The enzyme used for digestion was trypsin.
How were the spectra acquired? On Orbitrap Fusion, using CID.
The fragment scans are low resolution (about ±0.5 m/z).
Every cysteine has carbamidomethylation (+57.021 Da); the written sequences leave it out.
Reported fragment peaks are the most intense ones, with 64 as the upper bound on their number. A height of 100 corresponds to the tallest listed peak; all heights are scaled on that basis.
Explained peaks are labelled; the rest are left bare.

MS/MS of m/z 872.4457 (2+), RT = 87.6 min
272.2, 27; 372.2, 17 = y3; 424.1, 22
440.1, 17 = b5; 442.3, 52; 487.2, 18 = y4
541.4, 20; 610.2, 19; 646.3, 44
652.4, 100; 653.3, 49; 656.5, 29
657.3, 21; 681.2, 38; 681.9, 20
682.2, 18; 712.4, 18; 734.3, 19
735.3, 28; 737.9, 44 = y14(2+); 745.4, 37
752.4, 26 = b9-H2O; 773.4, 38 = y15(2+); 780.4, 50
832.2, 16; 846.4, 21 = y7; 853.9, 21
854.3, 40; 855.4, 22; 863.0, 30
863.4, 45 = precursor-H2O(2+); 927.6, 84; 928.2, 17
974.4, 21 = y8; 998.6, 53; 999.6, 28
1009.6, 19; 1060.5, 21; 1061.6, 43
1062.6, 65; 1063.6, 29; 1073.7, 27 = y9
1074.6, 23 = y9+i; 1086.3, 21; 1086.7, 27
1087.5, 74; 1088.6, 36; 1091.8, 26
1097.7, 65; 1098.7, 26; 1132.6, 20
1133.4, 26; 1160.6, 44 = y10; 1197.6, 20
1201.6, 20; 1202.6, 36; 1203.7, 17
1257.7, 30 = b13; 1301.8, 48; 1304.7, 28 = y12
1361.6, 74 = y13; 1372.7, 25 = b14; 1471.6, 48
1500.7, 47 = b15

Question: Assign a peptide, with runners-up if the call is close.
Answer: VVAIGGSSVQDMLDQPK (99%)

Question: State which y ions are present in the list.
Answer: y3, y4, y7, y8, y9, y10, y12, y13, y14 and y15.

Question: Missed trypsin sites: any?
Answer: No, none.